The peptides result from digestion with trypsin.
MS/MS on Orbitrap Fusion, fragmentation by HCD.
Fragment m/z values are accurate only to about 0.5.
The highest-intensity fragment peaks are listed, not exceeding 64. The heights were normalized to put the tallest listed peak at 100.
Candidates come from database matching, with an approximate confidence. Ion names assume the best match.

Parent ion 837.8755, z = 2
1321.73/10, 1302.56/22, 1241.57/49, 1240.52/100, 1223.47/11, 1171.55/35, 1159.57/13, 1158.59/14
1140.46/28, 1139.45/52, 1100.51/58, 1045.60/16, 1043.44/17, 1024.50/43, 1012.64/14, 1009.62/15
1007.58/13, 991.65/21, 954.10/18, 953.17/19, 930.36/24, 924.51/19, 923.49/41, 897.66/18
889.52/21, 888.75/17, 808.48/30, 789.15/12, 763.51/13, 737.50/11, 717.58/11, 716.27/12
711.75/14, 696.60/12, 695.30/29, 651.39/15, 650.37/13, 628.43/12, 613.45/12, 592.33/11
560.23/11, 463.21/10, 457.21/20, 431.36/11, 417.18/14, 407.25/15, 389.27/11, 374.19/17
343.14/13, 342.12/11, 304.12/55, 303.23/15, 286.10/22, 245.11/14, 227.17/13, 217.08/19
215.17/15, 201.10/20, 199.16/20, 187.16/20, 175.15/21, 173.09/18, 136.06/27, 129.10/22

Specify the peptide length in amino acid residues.
Residue count: 15.

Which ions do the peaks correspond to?
175.15 is y1, 407.25 is y3, 592.33 is y5, 695.30 is y6, 808.48 is y7, 923.49 is y8, 1024.50 is y9, 1139.45 is y10, 1240.52 is y11, 651.39 is b6, 389.27 is y3-H2O, 217.08 is b2-H2O, 304.12 is b3-H2O, 417.18 is b4-H2O, 924.51 is y8 isotope, 1140.46 is y10 isotope, 1241.57 is y11 isotope

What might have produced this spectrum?
FSSITDTDICNAMTR - 99%

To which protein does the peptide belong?
DNA topoisomerase 3-beta-1 (Top3b, Q9Z321), residues 152 to 166.